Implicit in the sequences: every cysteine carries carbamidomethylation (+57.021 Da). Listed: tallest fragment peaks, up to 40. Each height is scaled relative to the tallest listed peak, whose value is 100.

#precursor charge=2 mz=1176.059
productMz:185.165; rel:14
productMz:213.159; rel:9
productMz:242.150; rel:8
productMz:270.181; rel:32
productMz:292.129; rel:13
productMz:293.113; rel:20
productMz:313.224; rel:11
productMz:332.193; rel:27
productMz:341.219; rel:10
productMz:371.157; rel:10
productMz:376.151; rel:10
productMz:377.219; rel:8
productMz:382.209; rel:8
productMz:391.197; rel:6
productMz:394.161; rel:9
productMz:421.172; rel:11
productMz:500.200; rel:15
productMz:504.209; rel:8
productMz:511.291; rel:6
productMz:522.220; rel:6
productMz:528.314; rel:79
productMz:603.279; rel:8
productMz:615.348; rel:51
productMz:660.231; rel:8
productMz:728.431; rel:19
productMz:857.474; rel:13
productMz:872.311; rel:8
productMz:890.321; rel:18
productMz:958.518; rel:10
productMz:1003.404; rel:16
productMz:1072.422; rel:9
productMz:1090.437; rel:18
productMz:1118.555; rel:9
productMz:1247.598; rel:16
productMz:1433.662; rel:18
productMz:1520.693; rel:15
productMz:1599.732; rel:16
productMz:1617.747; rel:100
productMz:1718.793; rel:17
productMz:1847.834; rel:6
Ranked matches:
1. VIGAYETPSGEECTELSPVGQK [high, 99%]
Explained intensity: 85%
Bond coverage: 16 of 21
Protein match: Cytosol aminopeptidase (g.23098, A0A1B6G7K8)
Residues: 31-52
Precursor neutral mass: 2350.103 Da
Residues the ladder does not order: V1-I2, G10-E11, P18-V19, G20-K22
Labelled peaks:
a(2) 185.165
b(2) 213.159
int IGA 242.150
b(3) 270.181
int GAY 292.129
int YE 293.113
a(4) 313.224
y(3) 332.193
b(4) 341.219
int PSGE 371.157
int YET-H2O 376.151
int PVGQ 382.209
int YET 394.161
int GAYE 421.172
int PSGEE 500.200
y(5)-NH3 511.291
y(5) 528.314
y(6) 615.348
int PSGEEC 660.231
y(7) 728.431
y(8) 857.474
y(9) 958.518
y(10) 1118.555
y(11) 1247.598
y(13) 1433.662
y(14) 1520.693
y(15)-H2O 1599.732
y(15) 1617.747
y(16) 1718.793
y(17) 1847.834

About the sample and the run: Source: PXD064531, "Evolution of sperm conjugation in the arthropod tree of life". The sample: organism: Cuerna striata; material: spermatostyles (pooled from several males); extract: SDS-PAGE gel slice, in-gel tryptic digest; fraction: gel slice 2. The proteins underwent trypsin digestion. Recorded on Orbitrap Fusion Lumos.